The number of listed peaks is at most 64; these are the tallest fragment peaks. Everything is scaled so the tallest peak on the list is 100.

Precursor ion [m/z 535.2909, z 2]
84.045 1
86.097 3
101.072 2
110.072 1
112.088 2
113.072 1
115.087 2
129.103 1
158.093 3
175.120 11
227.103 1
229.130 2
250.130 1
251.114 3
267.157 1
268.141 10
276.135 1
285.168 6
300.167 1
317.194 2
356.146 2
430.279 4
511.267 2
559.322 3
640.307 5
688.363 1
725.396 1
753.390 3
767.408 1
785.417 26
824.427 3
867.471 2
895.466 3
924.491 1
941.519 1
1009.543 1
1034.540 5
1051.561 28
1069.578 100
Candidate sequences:
  QRPEEIAAR (0.99)
Elemental formula: C44H76N16O15
Monoisotopic mass: 1068.5676 Da
Error: -0.3 ppm
Bond coverage: 8 of 8
Protein: Small ribosomal subunit protein uS5 (rpsE, A0ABY3Z435)
Measured neutral mass: 1068.567 Da
Cleavage: one end was not made by the enzyme
Assignments: y1 +R at 175.120; y3 +AA at 317.194; y4 +I at 430.279; y5 +E at 559.322; y6 +E at 688.363; y7 +P at 785.417; y8 +R at 941.519; b2 +QR at 285.168; b4 +PE at 511.267; b5 +E at 640.307; b6 +I at 753.390; b7 +A at 824.427; b8 +A at 895.466; y1-NH3 at 158.093; y2-NH3 at 229.130; y3-NH3 at 300.167; y7-H2O at 767.408; y8-NH3 at 924.491; b2-H2O at 267.157; b2-NH3 at 268.141; a1 at 101.072; a6 at 725.396; a8 at 867.471; prec at 1069.578; internal-PEE at 356.146; E-H2O immonium at 84.045; L/I immonium at 86.097; R-NH3 immonium at 112.088

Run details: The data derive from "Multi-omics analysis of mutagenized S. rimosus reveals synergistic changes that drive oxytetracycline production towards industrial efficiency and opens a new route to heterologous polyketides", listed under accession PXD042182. Taxon: Streptomyces rimosus subsp. rimosus. Recorded for this sample: material: cells. Enzyme used for proteolysis: trypsin. The mass spectrometer used for acquisition was Q Exactive HF. Multiply charged fragments may be listed at their singly charged m/z, since the data were charge-deconvoluted.